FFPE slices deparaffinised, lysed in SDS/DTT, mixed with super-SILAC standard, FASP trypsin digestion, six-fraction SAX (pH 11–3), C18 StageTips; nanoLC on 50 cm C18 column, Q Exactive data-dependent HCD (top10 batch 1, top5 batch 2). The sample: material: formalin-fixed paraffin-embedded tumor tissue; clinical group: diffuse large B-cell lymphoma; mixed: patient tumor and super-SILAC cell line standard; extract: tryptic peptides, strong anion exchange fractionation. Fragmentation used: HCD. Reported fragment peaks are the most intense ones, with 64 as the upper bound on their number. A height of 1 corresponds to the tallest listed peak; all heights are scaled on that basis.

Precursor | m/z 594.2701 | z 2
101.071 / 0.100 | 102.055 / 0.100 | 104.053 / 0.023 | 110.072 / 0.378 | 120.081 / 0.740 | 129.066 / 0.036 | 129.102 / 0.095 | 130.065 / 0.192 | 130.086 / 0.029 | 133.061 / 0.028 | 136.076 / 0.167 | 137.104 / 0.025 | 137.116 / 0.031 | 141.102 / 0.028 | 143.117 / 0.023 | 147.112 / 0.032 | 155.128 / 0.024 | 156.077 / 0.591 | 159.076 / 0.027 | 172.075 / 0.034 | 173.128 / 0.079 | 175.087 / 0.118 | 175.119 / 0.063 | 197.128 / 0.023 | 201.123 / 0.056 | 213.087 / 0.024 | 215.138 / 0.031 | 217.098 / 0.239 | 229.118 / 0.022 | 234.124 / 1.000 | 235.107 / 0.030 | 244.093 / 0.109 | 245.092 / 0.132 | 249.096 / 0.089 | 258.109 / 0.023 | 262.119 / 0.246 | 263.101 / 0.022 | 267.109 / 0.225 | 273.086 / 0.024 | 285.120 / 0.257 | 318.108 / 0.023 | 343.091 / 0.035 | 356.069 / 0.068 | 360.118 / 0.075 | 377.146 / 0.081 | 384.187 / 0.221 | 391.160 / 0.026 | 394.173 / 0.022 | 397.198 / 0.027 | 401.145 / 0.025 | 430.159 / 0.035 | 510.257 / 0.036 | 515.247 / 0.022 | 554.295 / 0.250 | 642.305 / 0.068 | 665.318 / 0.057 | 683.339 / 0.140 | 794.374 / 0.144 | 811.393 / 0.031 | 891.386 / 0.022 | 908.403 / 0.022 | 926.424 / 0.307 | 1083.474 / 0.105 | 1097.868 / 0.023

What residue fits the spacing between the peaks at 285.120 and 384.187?
The difference is 99.067, which corresponds to valine (V), residue mass 99.068.

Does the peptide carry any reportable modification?
No modification to report.

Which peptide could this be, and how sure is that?
1. NFDQEGLVEH [almost certain]

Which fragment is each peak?
101.071 Imm-Q, 102.055 Imm-E, 110.072 Imm-H, 120.081 Imm-F, 156.077 y1, 201.123 internal VE-28, 229.118 internal VE, 234.124 a2, 235.107 internal FD-28, 244.093 internal DQ, 245.092 b2-17, 258.109 internal QE, 262.119 b2, 263.101 internal FD, 267.109 y2-18, 285.120 y2, 360.118 b3-17, 377.146 b3, 384.187 y3, 391.160 internal FDQ, 397.198 y7-18^2, 430.159 internal DQEG, 554.295 y5, 683.339 y6, 794.374 y7-17, 811.393 y7, 926.424 y8

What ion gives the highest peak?
Ion a2 is the peak at m/z 234.124: the first 2 residues (NF), charge 1+, minus CO.

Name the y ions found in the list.
y1, y2, y3, y5, y6, y7 and y8.